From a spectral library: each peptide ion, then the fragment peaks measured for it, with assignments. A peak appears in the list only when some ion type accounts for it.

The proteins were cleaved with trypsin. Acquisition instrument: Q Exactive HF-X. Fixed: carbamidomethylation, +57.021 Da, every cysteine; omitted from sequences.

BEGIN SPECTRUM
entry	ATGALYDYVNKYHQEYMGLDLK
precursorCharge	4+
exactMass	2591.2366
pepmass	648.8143
Product m/z | rel_int | annotation
:-: | :-: | :-:
110.071 | 72 | immonium H
129.102 | 84 | y1-H2O+
130.086 | 22 | y1-NH3+
136.075 | 100 | immonium Y
145.097 | 68 | a2+
147.112 | 40 | y1+
155.081 | 18 | b2-H2O+
173.092 | 44 | b2+
212.103 | 26 | b3-H2O+
230.113 | 29 | b3+
242.149 | 32 | GAL internal
260.196 | 62 | y2+
279.097 | 21 | YD internal
819.899 | 23 | y13++
869.434 | 17 | y14++
950.964 | 23 | y15++
1008.478 | 34 | y16++
1090.009 | 28 | y17++
1233.594 | 19 | y10+
END SPECTRUM
Estimated probability: 99%

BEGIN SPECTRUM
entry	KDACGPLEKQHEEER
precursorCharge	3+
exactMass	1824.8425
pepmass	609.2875
Product m/z | rel_int | annotation
:-: | :-: | :-:
175.119 | 58 | y1+
298.139 | 51 | b3-NH3+
304.161 | 74 | y2+
562.247 | 27 | y4+
603.615 | 75 | parent-NH3+++
676.333 | 78 | y11++
699.307 | 67 | y5+
756.350 | 39 | y12++
791.869 | 68 | y13++
827.364 | 73 | y6+
849.384 | 100 | y14++
871.398 | 26 | b8+
955.455 | 23 | y7+
END SPECTRUM
Estimated probability: 99%